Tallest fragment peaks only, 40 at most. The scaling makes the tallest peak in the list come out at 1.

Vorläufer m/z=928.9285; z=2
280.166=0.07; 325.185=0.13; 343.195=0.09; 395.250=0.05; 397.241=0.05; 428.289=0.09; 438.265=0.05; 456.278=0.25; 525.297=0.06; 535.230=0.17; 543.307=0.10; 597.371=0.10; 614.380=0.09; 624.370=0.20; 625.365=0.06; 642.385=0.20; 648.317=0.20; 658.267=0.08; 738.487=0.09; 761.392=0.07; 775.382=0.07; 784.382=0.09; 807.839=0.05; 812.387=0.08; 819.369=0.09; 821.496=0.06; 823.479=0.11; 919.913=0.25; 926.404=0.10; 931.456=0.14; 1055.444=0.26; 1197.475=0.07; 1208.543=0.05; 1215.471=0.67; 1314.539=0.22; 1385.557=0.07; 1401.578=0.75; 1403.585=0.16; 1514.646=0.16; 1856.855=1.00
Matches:
- AGTLISVC(+57.02)EDYLDESGK (99%)
Molecular formula: C78H125N19O31S | Calculated mass: 1855.8510 Da | Backbone bonds with an ion: 8 of 16 | Order not shown by the fragments: A1-L4, D10-Y11, D13-K17
Fragment ions:
280.166=0.07 ?; 325.185=0.13 b4-H2O; 343.195=0.09 b4; 395.250=0.05 ?; 397.241=0.05 ?; 428.289=0.09 ?; 438.265=0.05 b5-H2O; 456.278=0.25 b5; 525.297=0.06 b6-H2O; 535.230=0.17 y5; 543.307=0.10 b6; 597.371=0.10 ?; 614.380=0.09 a7; 624.370=0.20 b7-H2O; 625.365=0.06 ?; 642.385=0.20 b7; 648.317=0.20 y6; 658.267=0.08 ?; 738.487=0.09 ?; 761.392=0.07 ?; 775.382=0.07 ?; 784.382=0.09 b8-H2O; 807.839=0.05 ?; 812.387=0.08 ?; 819.369=0.09 ?; 821.496=0.06 ?; 823.479=0.11 ?; 919.913=0.25 precursor-H2O++; 926.404=0.10 y8; 931.456=0.14 b9; 1055.444=0.26 y9; 1197.475=0.07 y10-H2O; 1208.543=0.05 ?; 1215.471=0.67 y10; 1314.539=0.22 y11; 1385.557=0.07 ?; 1401.578=0.75 y12; 1403.585=0.16 ?; 1514.646=0.16 y13; 1856.855=1.00 precursor

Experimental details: Proteins were cut into peptides with trypsin. Instrument for these spectra: timsTOF Pro.